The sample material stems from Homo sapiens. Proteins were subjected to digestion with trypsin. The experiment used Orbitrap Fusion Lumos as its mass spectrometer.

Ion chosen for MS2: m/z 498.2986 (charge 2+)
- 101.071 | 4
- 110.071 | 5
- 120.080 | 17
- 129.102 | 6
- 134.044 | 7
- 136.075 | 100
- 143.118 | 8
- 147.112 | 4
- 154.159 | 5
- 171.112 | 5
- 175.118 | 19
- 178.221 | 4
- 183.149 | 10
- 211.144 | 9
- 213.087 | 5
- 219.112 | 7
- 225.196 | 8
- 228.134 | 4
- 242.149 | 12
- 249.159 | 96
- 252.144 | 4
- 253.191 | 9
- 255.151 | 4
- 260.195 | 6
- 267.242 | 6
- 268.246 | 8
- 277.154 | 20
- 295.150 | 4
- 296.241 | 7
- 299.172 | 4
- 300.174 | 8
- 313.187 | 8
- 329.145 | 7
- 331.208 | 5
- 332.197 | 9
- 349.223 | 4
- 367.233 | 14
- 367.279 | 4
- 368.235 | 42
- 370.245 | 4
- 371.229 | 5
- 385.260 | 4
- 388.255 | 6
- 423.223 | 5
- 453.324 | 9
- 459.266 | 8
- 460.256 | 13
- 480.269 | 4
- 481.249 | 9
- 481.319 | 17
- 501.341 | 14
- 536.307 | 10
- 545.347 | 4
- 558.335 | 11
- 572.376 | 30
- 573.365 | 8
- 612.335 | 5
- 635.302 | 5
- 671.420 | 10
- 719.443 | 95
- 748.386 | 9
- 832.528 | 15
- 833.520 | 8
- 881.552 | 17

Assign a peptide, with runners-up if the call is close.
YLFALQLK
Est. probability: 0.99

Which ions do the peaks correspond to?
136.075: imm(Y), 249.159: a2, 719.443: y6, 572.376: y5, 277.154: b2, 120.080: imm(F), 832.528: y7, 501.341: y4, 460.256: int(FALQ), 242.149: int(LQ), 332.197: int(LFA), 313.187: int(ALQ), 219.112: int(FA), 388.255: y3, 260.195: y2, 129.102: y1-H2O, 371.229: y3-NH3, 147.112: y1, 101.071: imm(Q), 370.245: y3-H2O